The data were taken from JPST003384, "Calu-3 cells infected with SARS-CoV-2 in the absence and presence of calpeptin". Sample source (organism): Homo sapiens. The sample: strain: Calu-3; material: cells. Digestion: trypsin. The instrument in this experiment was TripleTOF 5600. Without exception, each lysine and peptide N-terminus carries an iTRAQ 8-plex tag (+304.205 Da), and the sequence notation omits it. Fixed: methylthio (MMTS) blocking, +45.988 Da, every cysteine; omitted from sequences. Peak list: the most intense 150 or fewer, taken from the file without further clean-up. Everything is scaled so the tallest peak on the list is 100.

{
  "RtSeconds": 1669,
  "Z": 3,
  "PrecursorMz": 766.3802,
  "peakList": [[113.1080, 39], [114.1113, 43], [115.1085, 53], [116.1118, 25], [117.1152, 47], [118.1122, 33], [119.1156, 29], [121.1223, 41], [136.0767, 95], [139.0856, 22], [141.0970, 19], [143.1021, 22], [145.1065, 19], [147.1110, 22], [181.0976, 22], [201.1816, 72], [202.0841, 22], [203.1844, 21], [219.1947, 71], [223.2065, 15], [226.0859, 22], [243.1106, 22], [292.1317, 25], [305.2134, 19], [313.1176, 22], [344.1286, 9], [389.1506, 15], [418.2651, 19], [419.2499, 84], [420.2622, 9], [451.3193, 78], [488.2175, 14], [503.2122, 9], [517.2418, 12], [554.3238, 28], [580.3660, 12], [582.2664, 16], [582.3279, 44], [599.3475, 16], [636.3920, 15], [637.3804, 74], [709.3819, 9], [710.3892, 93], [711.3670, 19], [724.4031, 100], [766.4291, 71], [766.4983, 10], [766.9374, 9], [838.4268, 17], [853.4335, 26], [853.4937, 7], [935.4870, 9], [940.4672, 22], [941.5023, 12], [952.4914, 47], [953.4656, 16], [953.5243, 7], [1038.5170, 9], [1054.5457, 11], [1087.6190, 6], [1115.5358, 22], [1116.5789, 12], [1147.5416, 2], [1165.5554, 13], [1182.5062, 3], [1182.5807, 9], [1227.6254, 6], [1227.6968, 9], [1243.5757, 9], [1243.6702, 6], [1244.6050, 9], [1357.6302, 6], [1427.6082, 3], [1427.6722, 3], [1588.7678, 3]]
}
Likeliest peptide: NYQQNYQNSESGEK (0.99)
PTMs: only the fixed ones
Monoisotopic mass: 2296.1181 Da
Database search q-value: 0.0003
Measured neutral mass: 2296.119 Da
Stretches of unproven order: S9-E10
Marked peaks: y1 +K at 451.32, y2 +E at 580.37, y3 +G at 637.38, y4 +S at 724.40, y7 +NSE at 1054.55, y8 +Q at 1182.58, b1 +N at 419.25, b2 +Y at 582.33, b3 +Q at 710.39, b4 +Q at 838.43, b5 +N at 952.49, b6 +Y at 1115.54, b7 +Q at 1243.58, b8 +N at 1357.63, y8-NH3 at 1165.56, b9-NH3 at 1427.67, a2 at 554.32, immonium Y at 136.08, tag ion at 305.21, reporter ion at 113.11, reporter ion at 114.11, reporter ion at 115.11, reporter ion at 116.11, reporter ion at 117.12, reporter ion at 118.11, reporter ion at 119.12, reporter ion at 121.12